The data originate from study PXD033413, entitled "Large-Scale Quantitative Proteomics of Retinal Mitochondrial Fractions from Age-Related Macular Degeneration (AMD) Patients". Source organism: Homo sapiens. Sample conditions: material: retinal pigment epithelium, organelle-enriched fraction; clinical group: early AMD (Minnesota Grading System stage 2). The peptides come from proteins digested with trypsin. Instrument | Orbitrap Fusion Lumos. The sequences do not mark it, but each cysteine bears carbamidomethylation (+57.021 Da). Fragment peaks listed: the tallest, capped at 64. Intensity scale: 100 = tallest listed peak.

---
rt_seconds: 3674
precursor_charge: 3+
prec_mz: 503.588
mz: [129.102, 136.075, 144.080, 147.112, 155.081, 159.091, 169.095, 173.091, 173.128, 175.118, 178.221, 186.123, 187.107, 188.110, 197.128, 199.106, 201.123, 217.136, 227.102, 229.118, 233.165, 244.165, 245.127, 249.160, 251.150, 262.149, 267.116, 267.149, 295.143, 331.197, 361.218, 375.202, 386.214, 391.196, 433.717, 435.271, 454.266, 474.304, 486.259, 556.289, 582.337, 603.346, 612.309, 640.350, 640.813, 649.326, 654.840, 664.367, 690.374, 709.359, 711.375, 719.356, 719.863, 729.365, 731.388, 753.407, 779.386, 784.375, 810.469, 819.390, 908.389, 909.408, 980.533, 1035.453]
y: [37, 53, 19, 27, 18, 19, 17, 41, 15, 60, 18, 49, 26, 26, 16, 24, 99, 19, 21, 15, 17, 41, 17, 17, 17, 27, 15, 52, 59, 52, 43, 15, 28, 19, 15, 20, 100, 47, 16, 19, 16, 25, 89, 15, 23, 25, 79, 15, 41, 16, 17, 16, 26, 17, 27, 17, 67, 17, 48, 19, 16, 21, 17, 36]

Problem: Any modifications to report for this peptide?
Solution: Modifications to report: none.

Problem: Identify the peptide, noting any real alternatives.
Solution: AEMRPSFSELVSR - 99%

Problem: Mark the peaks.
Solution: a2 (173.09), y1 (175.12), y2-17 (245.13), y2 (262.15), y3 (361.22), y4 (474.30), y5 (603.35), y11^2 (654.84), y6 (690.37), y12^2 (719.36), y12^2 isotope (719.86), b7 (819.39), b9 (1035.45)

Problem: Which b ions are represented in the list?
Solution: b7 and b9.